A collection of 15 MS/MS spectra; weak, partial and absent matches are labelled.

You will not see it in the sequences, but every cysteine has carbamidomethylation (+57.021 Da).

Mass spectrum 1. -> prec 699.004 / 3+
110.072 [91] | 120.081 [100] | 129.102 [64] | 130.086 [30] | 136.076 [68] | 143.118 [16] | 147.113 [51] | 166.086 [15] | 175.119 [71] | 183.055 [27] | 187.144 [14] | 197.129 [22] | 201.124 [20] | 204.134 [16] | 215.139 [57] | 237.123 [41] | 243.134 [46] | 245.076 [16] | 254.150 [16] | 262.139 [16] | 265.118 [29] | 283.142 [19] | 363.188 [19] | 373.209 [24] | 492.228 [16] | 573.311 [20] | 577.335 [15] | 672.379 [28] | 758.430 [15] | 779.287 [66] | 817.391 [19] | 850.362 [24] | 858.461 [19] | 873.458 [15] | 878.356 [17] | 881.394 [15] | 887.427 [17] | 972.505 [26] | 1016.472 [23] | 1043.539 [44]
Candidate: KVGDAVAMDEVVM[Oxidation]EIETDK, 90%
Monoisotopic mass: 2093.9861 Da | Order not shown by the fragments: K1-D9, M13-I15
Explained peaks:
| m/z | ion |
|---|---|
| 129.102 | y1-H2O+ |
| 130.086 | y1-NH3+ |
| 147.113 | y1+ |
| 262.139 | y2+ |
| 363.188 | y3+ |
| 492.228 | y4+ |
| 817.391 | y7-CH4SO+ |
| 881.394 | y7+ |
| 887.427 | b9+ |
| 1016.472 | b10+ |

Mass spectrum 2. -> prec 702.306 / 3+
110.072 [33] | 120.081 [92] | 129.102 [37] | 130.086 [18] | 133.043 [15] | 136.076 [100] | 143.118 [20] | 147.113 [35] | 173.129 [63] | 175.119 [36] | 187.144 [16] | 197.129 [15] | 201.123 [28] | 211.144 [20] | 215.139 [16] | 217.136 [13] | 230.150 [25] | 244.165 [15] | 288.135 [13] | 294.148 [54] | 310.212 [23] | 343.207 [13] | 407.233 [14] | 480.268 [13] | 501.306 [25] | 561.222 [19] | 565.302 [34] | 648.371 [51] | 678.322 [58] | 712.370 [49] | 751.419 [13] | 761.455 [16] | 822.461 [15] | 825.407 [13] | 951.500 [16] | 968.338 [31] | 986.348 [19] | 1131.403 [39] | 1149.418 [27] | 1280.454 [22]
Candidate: EDCLEHDSYMIFSAIM[Oxidation]K, 50%; alternatively EDCLEHDSYMLFSAIM[Oxidation]K, 50%
The sequence fits with Ile and with Leu.
Explained peaks for the first candidate:
| m/z | ion |
|---|---|
| 110.072 | imm. H |
| 120.081 | imm. F |
| 129.102 | y1-H2O+ |
| 130.086 | y1-NH3+ |
| 133.043 | imm. C(cam) |
| 136.076 | imm. Y |
| 147.113 | y1+ |
| 230.150 | y2-CH4SO+ |
| 294.148 | y2+ |
| 407.233 | y3+ |
| 501.306 | y5-CH4SO+ |
| 565.302 | y5+ |
| 648.371 | y6-CH4SO+ |
| 712.370 | y6+ |
| 761.455 | y7-CH4SO+ |
| 968.338 | b8-H2O+ |
| 986.348 | b8+ |
| 1131.403 | b9-H2O+ |
| 1149.418 | b9+ |
| 1280.454 | b10+ |

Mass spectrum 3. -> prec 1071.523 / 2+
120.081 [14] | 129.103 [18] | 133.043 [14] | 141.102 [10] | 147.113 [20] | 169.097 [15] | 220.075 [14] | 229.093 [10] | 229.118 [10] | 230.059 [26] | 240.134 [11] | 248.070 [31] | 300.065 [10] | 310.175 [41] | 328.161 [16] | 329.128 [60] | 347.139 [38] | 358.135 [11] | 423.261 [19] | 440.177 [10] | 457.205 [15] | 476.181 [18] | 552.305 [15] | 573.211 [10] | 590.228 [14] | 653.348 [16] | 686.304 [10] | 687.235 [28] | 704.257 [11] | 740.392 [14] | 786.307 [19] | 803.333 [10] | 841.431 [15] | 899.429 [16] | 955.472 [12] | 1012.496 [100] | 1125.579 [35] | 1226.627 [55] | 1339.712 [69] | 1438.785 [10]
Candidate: CSVENNVLTIGNTSTEIYK, 99%
Monoisotopic mass: 2141.0310 Da | Order not shown by the fragments: C1-S2, T13-S14
Explained peaks:
| m/z | ion |
|---|---|
| 129.103 | y1-H2O+ |
| 133.043 | a1+ |
| 147.113 | y1+ |
| 220.075 | a2+ |
| 229.093 | internal NN |
| 229.118 | internal VE |
| 230.059 | b2-H2O+ |
| 248.070 | b2+ |
| 310.175 | y2+ |
| 328.161 | internal NNV |
| 329.128 | b3-H2O+ |
| 347.139 | b3+ |
| 358.135 | internal ENN |
| 423.261 | y3+ |
| 457.205 | internal VENN |
| 476.181 | b4+ |
| 552.305 | y4+ |
| 590.228 | b5+ |
| 653.348 | y5+ |
| 687.235 | b6-NH3+ |
| 786.307 | b7-NH3+ |
| 803.333 | b7+ |
| 841.431 | y7+ |
| 955.472 | y8+ |
| 1012.496 | y9+ |
| 1125.579 | y10+ |
| 1226.627 | y11+ |
| 1339.712 | y12+ |
| 1438.785 | y13+ |

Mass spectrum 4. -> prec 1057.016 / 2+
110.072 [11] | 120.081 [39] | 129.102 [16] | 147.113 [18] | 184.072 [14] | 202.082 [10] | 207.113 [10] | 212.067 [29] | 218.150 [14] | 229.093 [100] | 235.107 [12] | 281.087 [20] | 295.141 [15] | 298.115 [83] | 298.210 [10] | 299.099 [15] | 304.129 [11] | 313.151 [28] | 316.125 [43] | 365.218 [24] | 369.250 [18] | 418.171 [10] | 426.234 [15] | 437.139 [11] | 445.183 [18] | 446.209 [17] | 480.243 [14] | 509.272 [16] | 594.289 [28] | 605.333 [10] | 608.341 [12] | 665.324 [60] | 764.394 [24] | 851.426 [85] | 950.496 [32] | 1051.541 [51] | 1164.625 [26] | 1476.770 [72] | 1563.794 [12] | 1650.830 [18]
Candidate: NNSFSSPSQLTVSVANDFAK, 99%
Monoisotopic mass: 2112.0124 Da | Order not shown by the fragments: P7-Q9
Explained peaks:
| m/z | ion |
|---|---|
| 120.081 | imm. F |
| 129.102 | y1-H2O+ |
| 147.113 | y1+ |
| 184.072 | internal NS-H2O |
| 202.082 | internal NS |
| 207.113 | internal SF-CO |
| 212.067 | b2-NH3+ |
| 218.150 | y2+ |
| 229.093 | b2+ |
| 235.107 | internal SF |
| 295.141 | internal PSQ-H2O |
| 298.115 | b3-H2O+ |
| 299.099 | b3-NH3+ |
| 313.151 | internal PSQ |
| 316.125 | b3+ |
| 365.218 | y3+ |
| 426.234 | internal PSQL |
| 445.183 | b4-H2O+ |
| 480.243 | y4+ |
| 594.289 | y5+ |
| 665.324 | y6+ |
| 764.394 | y7+ |
| 851.426 | y8+ |
| 950.496 | y9+ |
| 1051.541 | y10+ |
| 1164.625 | y11+ |
| 1476.770 | y14+ |
| 1563.794 | y15+ |
| 1650.830 | y16+ |

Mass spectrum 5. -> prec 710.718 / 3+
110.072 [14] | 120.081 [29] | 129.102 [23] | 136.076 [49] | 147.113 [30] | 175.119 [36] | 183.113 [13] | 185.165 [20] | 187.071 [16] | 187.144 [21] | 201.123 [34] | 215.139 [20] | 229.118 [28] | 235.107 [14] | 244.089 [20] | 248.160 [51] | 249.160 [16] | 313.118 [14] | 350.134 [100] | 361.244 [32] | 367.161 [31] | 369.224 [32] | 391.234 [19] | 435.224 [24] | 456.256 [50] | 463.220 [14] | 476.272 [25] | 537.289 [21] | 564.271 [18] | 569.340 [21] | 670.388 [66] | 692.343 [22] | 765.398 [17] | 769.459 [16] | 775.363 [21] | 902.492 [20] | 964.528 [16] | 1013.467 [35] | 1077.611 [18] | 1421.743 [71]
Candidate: VLPGPDPDLTLDQVTISPPR, 90%
Monoisotopic mass: 2129.1368 Da | Order not shown by the fragments: V1-Q13
Explained peaks:
| m/z | ion |
|---|---|
| 175.119 | y1+ |
| 185.165 | a2+ |
| 367.161 | internal PGPD |
| 369.224 | y3+ |
| 456.256 | y4+ |
| 569.340 | y5+ |
| 670.388 | y6+ |
| 769.459 | y7+ |

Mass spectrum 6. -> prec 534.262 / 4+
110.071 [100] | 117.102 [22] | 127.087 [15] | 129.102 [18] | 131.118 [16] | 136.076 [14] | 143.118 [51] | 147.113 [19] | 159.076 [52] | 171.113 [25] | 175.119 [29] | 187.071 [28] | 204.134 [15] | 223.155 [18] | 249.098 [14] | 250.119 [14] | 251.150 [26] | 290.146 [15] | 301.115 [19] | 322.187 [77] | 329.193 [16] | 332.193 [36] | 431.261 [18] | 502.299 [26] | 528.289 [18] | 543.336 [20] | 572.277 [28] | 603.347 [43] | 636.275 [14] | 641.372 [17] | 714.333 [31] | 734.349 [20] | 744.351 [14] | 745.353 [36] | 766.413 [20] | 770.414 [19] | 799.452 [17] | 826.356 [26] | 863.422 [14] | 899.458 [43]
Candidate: VQHLALHAFHNTENEAM[Oxidation]R, 60%
Explained peaks:
| m/z | ion |
|---|---|
| 110.071 | imm. H |
| 175.119 | y1+ |
| 329.193 | y3-CH4SO+ |
| 572.277 | y5-CH4SO+ |
| 636.275 | y5+ |
| 799.452 | b7+ |

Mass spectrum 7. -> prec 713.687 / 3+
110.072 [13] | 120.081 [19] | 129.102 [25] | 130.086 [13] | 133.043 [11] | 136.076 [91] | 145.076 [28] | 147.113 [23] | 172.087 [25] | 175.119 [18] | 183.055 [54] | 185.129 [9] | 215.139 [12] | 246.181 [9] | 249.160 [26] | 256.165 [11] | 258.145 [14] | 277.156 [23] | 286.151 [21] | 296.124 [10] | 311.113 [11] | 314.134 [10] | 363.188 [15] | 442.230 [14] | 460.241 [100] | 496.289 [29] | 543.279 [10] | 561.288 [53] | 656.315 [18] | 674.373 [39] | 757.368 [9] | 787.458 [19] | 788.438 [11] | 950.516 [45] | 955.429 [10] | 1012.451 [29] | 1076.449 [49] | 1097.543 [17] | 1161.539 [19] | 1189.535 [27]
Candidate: REPLCTM[Oxidation]DGIYLITPSEK, 99%
Monoisotopic mass: 2138.0388 Da | Order not shown by the fragments: R1-E2, P3-L4, M7-G9, S16-E17
Explained peaks:
| m/z | ion |
|---|---|
| 129.102 | y1-H2O+ |
| 130.086 | y1-NH3+ |
| 133.043 | imm. C(cam) |
| 136.076 | imm. Y |
| 147.113 | y1+ |
| 215.139 | internal IT |
| 249.160 | internal IY-CO |
| 258.145 | y2-H2O+ |
| 277.156 | internal IY |
| 286.151 | b2+ |
| 296.124 | internal PSE-H2O |
| 314.134 | internal PSE |
| 363.188 | y3+ |
| 442.230 | y4-H2O+ |
| 460.241 | y4+ |
| 496.289 | b4+ |
| 543.279 | y5-H2O+ |
| 561.288 | y5+ |
| 656.315 | b5+ |
| 674.373 | y6+ |
| 757.368 | b6+ |
| 787.458 | y7+ |
| 950.516 | y8+ |
| 955.429 | b8-CH4SO+ |
| 1012.451 | b9-CH4SO+ |
| 1076.449 | b9+ |
| 1161.539 | a10+ |
| 1189.535 | b10+ |

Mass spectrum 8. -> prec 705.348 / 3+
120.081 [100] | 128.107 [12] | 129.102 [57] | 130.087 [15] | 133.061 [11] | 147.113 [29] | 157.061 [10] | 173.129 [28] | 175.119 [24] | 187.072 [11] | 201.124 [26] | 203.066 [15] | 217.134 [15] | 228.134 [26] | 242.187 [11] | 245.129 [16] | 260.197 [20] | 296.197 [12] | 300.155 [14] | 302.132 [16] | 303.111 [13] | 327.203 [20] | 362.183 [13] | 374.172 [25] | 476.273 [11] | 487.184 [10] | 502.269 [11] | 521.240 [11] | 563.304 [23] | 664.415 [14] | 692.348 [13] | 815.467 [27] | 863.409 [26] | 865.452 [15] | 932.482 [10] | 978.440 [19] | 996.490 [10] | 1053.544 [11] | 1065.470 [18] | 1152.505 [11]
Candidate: VTIKPFEFSSDGNESSEIK, 99%
Monoisotopic mass: 2113.0215 Da | Order not shown by the fragments: V1-T2, I3-E7, G12-N13, S16-E17
Explained peaks:
| m/z | ion |
|---|---|
| 120.081 | imm. F |
| 129.102 | y1-H2O+ |
| 130.087 | y1-NH3+ |
| 147.113 | y1+ |
| 173.129 | a2+ |
| 201.124 | b2+ |
| 203.066 | internal SD |
| 217.134 | internal PF-CO |
| 242.187 | y2-H2O+ |
| 245.129 | internal PF |
| 260.197 | y2+ |
| 296.197 | b3-H2O+ |
| 374.172 | internal PFE |
| 476.273 | y4+ |
| 502.269 | internal KPFE |
| 521.240 | internal PFEF |
| 563.304 | y5+ |
| 692.348 | y6+ |
| 815.467 | b7+ |
| 863.409 | y8+ |
| 978.440 | y9+ |
| 1065.470 | y10+ |
| 1152.505 | y11+ |

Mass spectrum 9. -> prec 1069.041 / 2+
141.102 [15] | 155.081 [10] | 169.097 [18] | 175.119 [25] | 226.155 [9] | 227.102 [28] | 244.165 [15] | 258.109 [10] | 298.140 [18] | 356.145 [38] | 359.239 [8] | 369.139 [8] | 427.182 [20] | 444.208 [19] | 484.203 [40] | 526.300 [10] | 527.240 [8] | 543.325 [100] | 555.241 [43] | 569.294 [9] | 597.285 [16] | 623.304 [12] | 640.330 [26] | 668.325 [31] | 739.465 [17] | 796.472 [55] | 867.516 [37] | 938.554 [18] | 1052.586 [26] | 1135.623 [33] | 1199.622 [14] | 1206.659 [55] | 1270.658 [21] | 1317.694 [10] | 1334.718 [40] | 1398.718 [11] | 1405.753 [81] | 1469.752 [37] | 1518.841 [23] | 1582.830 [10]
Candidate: APEEQIAQAM[Oxidation]NAAGPVPSALR, 99%
Monoisotopic mass: 2136.0634 Da | Order not shown by the fragments: A1-P2, N11-A13, G14-V16, P17-S18, A19-L20
Explained peaks:
| m/z | ion |
|---|---|
| 141.102 | a2+ |
| 155.081 | internal GP |
| 169.097 | b2+ |
| 175.119 | y1+ |
| 227.102 | internal PE |
| 258.109 | internal EQ |
| 298.140 | b3+ |
| 356.145 | internal PEE |
| 359.239 | y3+ |
| 427.182 | b4+ |
| 484.203 | internal PEEQ |
| 526.300 | y5-NH3+ |
| 527.240 | a5+ |
| 543.325 | y5+ |
| 555.241 | b5+ |
| 597.285 | internal PEEQI |
| 640.330 | a6+ |
| 668.325 | b6+ |
| 796.472 | y8+ |
| 1052.586 | y11+ |
| 1135.623 | y12-CH4SO+ |
| 1199.622 | y12+ |
| 1206.659 | y13-CH4SO+ |
| 1270.658 | y13+ |
| 1334.718 | y14-CH4SO+ |
| 1398.718 | y14+ |
| 1405.753 | y15-CH4SO+ |
| 1469.752 | y15+ |
| 1518.841 | y16-CH4SO+ |
| 1582.830 | y16+ |

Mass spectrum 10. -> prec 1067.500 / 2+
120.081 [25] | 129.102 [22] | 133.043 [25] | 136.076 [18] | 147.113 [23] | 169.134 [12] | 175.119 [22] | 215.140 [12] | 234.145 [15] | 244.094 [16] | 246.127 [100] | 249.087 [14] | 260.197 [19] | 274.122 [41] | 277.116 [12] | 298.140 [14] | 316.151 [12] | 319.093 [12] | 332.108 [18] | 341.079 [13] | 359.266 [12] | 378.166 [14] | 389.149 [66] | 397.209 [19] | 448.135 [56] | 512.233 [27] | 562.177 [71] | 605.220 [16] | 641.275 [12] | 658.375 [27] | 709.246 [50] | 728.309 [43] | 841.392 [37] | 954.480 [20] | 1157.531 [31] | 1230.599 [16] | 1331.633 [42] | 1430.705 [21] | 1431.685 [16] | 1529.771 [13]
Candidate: CLDSEVVTFEILSEDYSK, 99%
Monoisotopic mass: 2132.9824 Da | Order not shown by the fragments: C1-L2, S4-E5, F9-E10
Explained peaks:
| m/z | ion |
|---|---|
| 120.081 | imm. F |
| 129.102 | y1-H2O+ |
| 133.043 | a1+ |
| 136.076 | imm. Y |
| 147.113 | y1+ |
| 234.145 | y2+ |
| 246.127 | a2+ |
| 274.122 | b2+ |
| 277.116 | internal FE |
| 298.140 | internal LDS-H2O |
| 316.151 | internal LDS |
| 332.108 | internal DSE |
| 378.166 | internal TFE |
| 389.149 | b3+ |
| 397.209 | y3+ |
| 512.233 | y4+ |
| 605.220 | b5+ |
| 641.275 | y5+ |
| 728.309 | y6+ |
| 841.392 | y7+ |
| 954.480 | y8+ |
| 1230.599 | y10+ |
| 1331.633 | y11+ |
| 1430.705 | y12+ |
| 1431.685 | y12+ isotope |
| 1529.771 | y13+ |

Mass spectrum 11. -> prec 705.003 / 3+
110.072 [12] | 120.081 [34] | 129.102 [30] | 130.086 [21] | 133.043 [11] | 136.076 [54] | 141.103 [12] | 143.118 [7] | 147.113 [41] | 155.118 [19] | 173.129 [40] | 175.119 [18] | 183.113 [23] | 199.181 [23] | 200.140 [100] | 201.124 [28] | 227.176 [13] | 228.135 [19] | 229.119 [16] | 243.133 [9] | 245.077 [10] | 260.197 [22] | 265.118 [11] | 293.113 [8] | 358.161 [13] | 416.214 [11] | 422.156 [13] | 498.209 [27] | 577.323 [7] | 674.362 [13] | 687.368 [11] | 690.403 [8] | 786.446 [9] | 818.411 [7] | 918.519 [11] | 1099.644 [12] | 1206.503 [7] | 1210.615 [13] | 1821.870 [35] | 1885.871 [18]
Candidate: NIADM[Oxidation]TREDLEEFCILK, 90%
Monoisotopic mass: 2111.9867 Da | Order not shown by the fragments: N1-I2, A3-I15
Explained peaks:
| m/z | ion |
|---|---|
| 120.081 | imm. F |
| 129.102 | y1-H2O+ |
| 130.086 | y1-NH3+ |
| 133.043 | imm. C(cam) |
| 147.113 | y1+ |
| 200.140 | a2+ |
| 228.135 | b2+ |
| 260.197 | y2+ |
| 358.161 | internal EDL |
| 1821.870 | y15-CH4SO+ |
| 1885.871 | y15+ |

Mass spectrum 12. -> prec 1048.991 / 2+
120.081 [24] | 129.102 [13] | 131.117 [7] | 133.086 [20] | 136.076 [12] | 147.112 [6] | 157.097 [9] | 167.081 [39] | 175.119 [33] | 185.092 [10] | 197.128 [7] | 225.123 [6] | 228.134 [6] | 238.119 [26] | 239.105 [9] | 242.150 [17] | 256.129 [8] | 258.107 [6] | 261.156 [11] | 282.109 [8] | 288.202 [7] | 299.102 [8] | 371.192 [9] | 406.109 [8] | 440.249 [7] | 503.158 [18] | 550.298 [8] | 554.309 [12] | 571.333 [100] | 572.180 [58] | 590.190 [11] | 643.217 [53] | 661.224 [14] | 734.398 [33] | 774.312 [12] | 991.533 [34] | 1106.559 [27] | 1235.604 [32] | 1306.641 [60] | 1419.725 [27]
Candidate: CFDPSALAEDGSLYPWLR, 99%
Monoisotopic mass: 2095.9673 Da | Order not shown by the fragments: C1-A6, G11-L13, P15-W16
Explained peaks:
| m/z | ion |
|---|---|
| 120.081 | imm. F |
| 136.076 | imm. Y |
| 157.097 | internal PS-CO |
| 167.081 | internal PS-H2O |
| 175.119 | y1+ |
| 185.092 | internal PS |
| 238.119 | internal PSA-H2O |
| 256.129 | internal PSA |
| 288.202 | y2+ |
| 440.249 | internal PSALA |
| 554.309 | y4-NH3+ |
| 571.333 | y4+ |
| 734.398 | y5+ |
| 991.533 | y8+ |
| 1106.559 | y9+ |
| 1235.604 | y10+ |
| 1306.641 | y11+ |
| 1419.725 | y12+ |

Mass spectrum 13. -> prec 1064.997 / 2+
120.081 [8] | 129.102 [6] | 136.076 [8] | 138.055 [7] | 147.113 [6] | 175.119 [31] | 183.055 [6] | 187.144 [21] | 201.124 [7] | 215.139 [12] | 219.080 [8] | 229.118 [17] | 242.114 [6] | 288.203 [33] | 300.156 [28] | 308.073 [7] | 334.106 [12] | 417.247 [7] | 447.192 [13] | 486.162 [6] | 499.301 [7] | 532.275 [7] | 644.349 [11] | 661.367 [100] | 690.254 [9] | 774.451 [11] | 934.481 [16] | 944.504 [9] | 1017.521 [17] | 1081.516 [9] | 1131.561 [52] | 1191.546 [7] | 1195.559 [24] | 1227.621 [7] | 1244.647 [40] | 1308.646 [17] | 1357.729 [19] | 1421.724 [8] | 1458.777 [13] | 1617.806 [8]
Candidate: IDAM[Oxidation]CTLLNM[Oxidation]CLPFELR, 99%
Monoisotopic mass: 2127.9825 Da | Order not shown by the fragments: I1-D2, C5-T6, L8-N9, P13-F14
Explained peaks:
| m/z | ion |
|---|---|
| 120.081 | imm. F |
| 175.119 | y1+ |
| 187.144 | internal TL-CO |
| 201.124 | a2+ |
| 215.139 | internal TL |
| 219.080 | internal AM[Oxidation] |
| 229.118 | b2+ |
| 288.203 | y2+ |
| 300.156 | b3+ |
| 308.073 | internal M[Oxidation]C |
| 334.106 | internal DAM[Oxidation] |
| 417.247 | y3+ |
| 447.192 | b4+ |
| 661.367 | y5+ |
| 690.254 | b6-H2O+ |
| 774.451 | y6+ |
| 934.481 | y7+ |
| 1017.521 | y8-CH4SO+ |
| 1081.516 | y8+ |
| 1131.561 | y9-CH4SO+ |
| 1244.647 | y10-CH4SO+ |
| 1308.646 | y10+ |
| 1357.729 | y11-CH4SO+ |
| 1421.724 | y11+ |
| 1458.777 | y12-CH4SO+ |

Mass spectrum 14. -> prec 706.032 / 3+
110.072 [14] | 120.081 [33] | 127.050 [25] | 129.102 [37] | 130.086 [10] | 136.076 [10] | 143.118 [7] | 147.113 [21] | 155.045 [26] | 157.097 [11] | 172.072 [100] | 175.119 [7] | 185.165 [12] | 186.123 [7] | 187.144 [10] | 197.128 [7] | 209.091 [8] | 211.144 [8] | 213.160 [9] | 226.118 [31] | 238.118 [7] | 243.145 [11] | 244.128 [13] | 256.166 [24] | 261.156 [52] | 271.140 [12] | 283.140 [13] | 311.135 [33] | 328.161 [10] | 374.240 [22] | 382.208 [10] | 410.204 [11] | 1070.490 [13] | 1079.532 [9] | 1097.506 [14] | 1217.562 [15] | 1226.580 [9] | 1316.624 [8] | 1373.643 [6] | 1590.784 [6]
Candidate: GNVGVVIFNHSDQEFVINK, 90%
Monoisotopic mass: 2115.0749 Da | Order not shown by the fragments: G1-N2, I7-H10, S11-V16
Explained peaks:
| m/z | ion |
|---|---|
| 110.072 | imm. H |
| 120.081 | imm. F |
| 129.102 | y1-H2O+ |
| 130.086 | y1-NH3+ |
| 147.113 | y1+ |
| 155.045 | b2-NH3+ |
| 157.097 | internal VG |
| 172.072 | b2+ |
| 185.165 | internal VI-CO |
| 213.160 | internal VI |
| 243.145 | a3+ |
| 244.128 | y2-NH3+ |
| 256.166 | internal VGV |
| 261.156 | y2+ |
| 271.140 | b3+ |
| 311.135 | b4-NH3+ |
| 328.161 | b4+ |
| 374.240 | y3+ |
| 410.204 | b5-NH3+ |
| 1079.532 | y9+ |
| 1590.784 | y13+ |

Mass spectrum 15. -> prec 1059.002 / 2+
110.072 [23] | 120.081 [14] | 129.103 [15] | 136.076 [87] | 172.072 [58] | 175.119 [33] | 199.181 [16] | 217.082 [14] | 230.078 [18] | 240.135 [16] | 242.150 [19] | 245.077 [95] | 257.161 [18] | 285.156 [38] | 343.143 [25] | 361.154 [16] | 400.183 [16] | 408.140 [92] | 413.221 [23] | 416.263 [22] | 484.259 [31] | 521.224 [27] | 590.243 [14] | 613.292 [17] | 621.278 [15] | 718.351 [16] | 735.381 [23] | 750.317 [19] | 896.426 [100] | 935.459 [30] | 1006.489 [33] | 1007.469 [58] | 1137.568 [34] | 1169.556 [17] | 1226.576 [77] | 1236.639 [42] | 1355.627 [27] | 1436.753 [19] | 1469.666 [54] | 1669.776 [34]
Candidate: DEYLCSIVIQPWEAHEK, 99%
Monoisotopic mass: 2115.9935 Da | Order not shown by the fragments: D1-E2, S6-I7, I9-Q10, P11-W12, E13-K17
Explained peaks:
| m/z | ion |
|---|---|
| 110.072 | imm. H |
| 129.103 | y1-H2O+ |
| 136.076 | imm. Y |
| 217.082 | a2+ |
| 242.150 | internal IQ |
| 245.077 | b2+ |
| 343.143 | internal LCS-H2O |
| 361.154 | internal LCS |
| 408.140 | b3+ |
| 521.224 | b4+ |
| 613.292 | y5+ |
| 621.278 | internal PWEAH |
| 750.317 | internal PWEAHE |
| 896.426 | y7+ |
| 1137.568 | y9+ |
| 1236.639 | y10+ |
| 1436.753 | y12+ |

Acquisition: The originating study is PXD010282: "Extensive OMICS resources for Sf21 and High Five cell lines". The study's record names Spodoptera frugiperda and Trichoplusia ni. Protein cleavage by trypsin. Processing: isotope clusters collapsed and converted to charge 1; other peaks left as measured.